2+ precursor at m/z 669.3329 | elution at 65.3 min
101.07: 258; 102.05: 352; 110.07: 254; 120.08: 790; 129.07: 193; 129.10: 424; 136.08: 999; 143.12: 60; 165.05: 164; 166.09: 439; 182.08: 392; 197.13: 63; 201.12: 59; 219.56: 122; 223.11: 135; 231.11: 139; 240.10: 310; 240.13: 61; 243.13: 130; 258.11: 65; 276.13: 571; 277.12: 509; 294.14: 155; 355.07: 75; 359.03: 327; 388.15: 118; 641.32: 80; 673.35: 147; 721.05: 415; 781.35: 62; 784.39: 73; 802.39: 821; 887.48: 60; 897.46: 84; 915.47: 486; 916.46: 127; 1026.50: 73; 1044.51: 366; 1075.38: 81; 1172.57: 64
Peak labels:
166.09  y1
294.14  y2
673.35  b6
802.39  b7
915.47  b8
1044.51  b9
1172.57  b10
276.13  y2-H2O
277.12  y2-NH3
240.13  b2-NH3
784.39  b7-H2O
897.46  b8-H2O
1026.50  b9-H2O
887.48  a8
201.12  int LS
240.10  int EQ-H2O
243.13  int EL
258.11  int EQ
102.05  immonium E
120.08  immonium F
Hits: {"KQLSSEELEQF": 0.99}
Mods: none
Monoisotopic mass: 1336.6511 Da
Error: +0.1 ppm
Bond coverage: 5 of 10
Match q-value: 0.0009
From protein: Isoleucine--tRNA ligase, cytoplasmic (IARS1, P41252)
Residues: 917-927
Protein's organism: Homo sapiens
Order taken from the database: K1-E6

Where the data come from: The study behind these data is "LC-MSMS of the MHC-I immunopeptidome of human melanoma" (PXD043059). Species sampled: Homo sapiens. Experimental condition: extract: MHC class I immunoprecipitated peptides. Which protease was used? None; the peptides were measured undigested. Tandem mass spectra were obtained on orbitrap.